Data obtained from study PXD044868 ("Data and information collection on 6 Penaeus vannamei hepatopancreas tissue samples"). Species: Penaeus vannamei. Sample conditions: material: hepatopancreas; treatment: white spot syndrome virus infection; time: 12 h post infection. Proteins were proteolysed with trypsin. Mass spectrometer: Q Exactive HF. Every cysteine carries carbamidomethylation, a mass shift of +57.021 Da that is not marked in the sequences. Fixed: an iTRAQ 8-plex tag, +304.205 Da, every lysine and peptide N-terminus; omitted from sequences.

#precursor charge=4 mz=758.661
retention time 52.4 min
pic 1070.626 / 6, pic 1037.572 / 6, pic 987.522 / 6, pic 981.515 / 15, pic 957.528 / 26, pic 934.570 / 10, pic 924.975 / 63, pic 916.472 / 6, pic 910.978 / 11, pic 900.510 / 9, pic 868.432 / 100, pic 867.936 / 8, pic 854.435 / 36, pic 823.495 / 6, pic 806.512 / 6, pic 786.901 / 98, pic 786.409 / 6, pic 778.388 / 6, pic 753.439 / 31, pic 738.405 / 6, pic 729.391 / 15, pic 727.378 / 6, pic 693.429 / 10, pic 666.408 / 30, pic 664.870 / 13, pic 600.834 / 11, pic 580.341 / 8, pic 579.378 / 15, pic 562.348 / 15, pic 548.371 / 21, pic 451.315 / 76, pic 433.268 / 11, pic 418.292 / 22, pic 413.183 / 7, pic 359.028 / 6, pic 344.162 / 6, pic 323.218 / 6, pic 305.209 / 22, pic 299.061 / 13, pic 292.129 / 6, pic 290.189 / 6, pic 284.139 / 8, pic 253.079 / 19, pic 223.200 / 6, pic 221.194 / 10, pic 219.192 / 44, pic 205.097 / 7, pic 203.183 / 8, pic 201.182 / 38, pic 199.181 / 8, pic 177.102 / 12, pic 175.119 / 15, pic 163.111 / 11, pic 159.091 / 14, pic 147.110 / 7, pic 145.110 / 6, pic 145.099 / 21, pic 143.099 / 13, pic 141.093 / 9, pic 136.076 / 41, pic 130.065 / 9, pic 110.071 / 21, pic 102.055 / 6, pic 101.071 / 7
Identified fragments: y1+ +K (451.32), y2+ +Q (579.38), y2++ (290.19), y3+ +S (666.41), y4+ +S (753.44), y5+ +F (900.51), y6+ +G (957.53), y7+ +I (1070.63), b1+ +Q (433.27), b2+ +F (580.34), b3+ +I (693.43), b4+ +L (806.51), b5+ +Q (934.57), b7++ +HE (600.83), b8++ +Q (664.87), b9++ +E (729.39), b10++ +D (786.90), b11++ +Y (868.43), b12++ +L (924.98), b13++ +L (981.52), y2-NH3+ (562.35), b10-NH3++ (778.39), b12-NH3++ (916.47), int(GF-CO) (177.10), int(GF) (205.10), int(GFS) (292.13), Q immonium (101.07), E immonium (102.06), H immonium (110.07), Y immonium (136.08)
First choice: QFILQHEQEDYLLIGFSSQK [99%]
Mods: only the fixed ones
Chemical formula: C125[13C]14H215N33[15N]2O40
Monoisotopic mass: 3030.6276 Da
Share of listed intensity explained: 61%
Cleavages seen: 18 of 19
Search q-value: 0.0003
Taxon: Penaeus vannamei
Observed mass: 3030.615 Da
Order not fixed by the main ion series: H6-E7